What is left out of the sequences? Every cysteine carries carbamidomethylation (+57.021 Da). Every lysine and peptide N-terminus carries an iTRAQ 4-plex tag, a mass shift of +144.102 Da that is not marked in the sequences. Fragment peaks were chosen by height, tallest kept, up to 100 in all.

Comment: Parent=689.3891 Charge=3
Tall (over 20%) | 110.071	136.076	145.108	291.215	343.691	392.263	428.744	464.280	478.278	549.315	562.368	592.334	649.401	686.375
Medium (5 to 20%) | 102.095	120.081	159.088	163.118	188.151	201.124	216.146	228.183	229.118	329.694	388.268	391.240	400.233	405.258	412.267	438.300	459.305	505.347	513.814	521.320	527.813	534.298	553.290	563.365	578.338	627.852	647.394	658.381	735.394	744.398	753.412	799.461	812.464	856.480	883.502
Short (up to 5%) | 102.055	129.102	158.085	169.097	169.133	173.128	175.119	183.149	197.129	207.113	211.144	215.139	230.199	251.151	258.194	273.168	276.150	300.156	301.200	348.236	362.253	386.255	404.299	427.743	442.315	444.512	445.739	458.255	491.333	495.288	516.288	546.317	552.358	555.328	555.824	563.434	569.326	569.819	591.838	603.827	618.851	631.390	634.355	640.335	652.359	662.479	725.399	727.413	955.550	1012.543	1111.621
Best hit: QLYHLGVVEAYSGLTK (prob. 99%)
Modifications: only the fixed ones; Chemical formula: C90[13C]6H152N22[15N]2O26; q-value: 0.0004; Protein match: ATP-dependent RNA helicase A (DHX9, Q08211); Order not shown by the fragments: none
Ions assigned: 291.215 = y1; 392.263 = y2; 505.347 = y3; 562.368 = y4; 649.401 = y5; 812.464 = y6; 883.502 = y7; 1012.543 = y8; 1111.621 = y9; 634.355 = y11++; 273.168 = b1; 386.255 = b2; 549.315 = b3; 686.375 = b4; 343.691 = b4++; 799.461 = b5; 400.233 = b5++; 856.480 = b6; 428.744 = b6++; 955.550 = b7; 478.278 = b7++; 527.813 = b8++; 592.334 = b9++; 627.852 = b10++; 631.390 = y5-H2O; 618.851 = b10-H2O++; 521.320 = a3; 658.381 = a4; 197.129 = int. LT-H2O; 201.124 = int. VE-CO; 215.139 = int. LT; 229.118 = int. VE; 251.151 = int. HL; 300.156 = int. VEA; 102.055 = Imm-E; 110.071 = Imm-H; 136.076 = Imm-Y; 145.108 = intact tag; 563.365 = y4 isotope

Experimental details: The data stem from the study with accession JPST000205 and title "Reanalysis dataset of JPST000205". Source organism: Homo sapiens. The sample: strain: HCT116; material: cells; health: colorectal cancer; itraq mix: metastatic clone (116, 117) vs non-metastatic parent clone (114, 115). Digestion enzyme: trypsin. Analysis was carried out on LTQ Orbitrap Velos.